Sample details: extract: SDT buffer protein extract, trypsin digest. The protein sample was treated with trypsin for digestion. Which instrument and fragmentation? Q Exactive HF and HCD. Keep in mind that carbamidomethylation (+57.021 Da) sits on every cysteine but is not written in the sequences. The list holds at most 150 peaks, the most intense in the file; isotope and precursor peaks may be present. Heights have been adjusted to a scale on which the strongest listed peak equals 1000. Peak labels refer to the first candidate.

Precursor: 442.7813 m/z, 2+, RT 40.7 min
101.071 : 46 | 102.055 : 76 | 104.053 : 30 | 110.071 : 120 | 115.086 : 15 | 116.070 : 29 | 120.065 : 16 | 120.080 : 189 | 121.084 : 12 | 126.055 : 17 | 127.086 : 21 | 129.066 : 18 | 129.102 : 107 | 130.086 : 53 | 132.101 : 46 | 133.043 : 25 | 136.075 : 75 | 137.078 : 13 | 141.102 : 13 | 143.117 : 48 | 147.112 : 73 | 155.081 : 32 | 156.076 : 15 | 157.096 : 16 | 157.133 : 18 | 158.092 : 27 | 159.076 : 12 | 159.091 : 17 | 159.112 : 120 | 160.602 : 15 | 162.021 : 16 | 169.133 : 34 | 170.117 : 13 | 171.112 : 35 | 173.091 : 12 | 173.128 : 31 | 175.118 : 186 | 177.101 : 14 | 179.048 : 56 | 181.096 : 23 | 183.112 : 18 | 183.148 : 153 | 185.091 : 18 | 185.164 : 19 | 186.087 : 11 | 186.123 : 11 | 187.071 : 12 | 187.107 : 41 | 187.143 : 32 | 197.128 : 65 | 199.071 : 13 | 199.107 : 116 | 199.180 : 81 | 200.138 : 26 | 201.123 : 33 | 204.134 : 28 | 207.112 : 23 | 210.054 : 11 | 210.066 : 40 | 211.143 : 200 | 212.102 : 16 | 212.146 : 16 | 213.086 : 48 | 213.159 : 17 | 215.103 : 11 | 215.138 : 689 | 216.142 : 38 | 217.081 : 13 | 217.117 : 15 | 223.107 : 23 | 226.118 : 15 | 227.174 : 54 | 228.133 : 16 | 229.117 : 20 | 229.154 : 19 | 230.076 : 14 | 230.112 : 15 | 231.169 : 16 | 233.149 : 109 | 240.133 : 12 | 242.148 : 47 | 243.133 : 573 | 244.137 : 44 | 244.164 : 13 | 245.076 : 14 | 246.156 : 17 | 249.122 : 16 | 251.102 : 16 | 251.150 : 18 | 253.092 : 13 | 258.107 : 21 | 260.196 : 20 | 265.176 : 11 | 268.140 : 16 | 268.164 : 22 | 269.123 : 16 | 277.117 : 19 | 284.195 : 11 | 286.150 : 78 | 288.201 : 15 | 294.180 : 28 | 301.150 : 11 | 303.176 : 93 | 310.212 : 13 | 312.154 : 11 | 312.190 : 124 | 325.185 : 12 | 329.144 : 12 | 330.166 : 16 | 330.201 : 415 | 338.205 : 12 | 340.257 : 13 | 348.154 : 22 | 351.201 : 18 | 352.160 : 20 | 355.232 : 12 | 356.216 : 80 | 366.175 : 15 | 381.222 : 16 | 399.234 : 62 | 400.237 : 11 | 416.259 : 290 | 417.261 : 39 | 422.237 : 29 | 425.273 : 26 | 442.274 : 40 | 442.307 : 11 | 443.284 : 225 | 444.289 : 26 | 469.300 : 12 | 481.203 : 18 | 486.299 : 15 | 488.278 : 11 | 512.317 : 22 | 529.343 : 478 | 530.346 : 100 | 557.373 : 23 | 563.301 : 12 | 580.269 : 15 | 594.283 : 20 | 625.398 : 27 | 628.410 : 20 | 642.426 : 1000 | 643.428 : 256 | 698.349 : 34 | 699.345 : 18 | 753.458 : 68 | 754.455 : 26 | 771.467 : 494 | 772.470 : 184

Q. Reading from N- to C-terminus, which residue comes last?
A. R, that is, arginine.

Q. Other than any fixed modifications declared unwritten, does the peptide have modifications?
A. Negative.

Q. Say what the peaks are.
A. 101.071 = imm Q | 102.055 = imm E | 158.092 = y1-NH3 | 175.118 = y1 | 199.180 = internal IL-CO | 215.138 = a2 | 216.142 = a2 13C | 227.174 = internal IL | 242.148 = internal LQ | 243.133 = b2 | 244.137 = b2 13C | 265.176 = y4 2+ | 286.150 = y2-NH3 | 303.176 = y2 | 338.205 = b3-H2O | 340.257 = internal ILL | 355.232 = internal LLQ | 356.216 = b3 | 399.234 = y3-NH3 | 400.237 = y3-NH3 13C | 416.259 = y3 | 417.261 = y3 13C | 469.300 = b4 | 512.317 = y4-NH3 | 529.343 = y4 | 530.346 = y4 13C | 625.398 = y5-NH3 | 642.426 = y5 | 643.428 = y5 13C | 753.458 = y6-H2O | 754.455 = y6-H2O 13C | 771.467 = y6 | 772.470 = y6 13C

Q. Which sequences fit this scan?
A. {"IEILLQR": 0.99}

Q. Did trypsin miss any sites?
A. It has none.

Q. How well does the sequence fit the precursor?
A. The theoretical value, m/z 442.7818, yields a relative error of -1.2 ppm.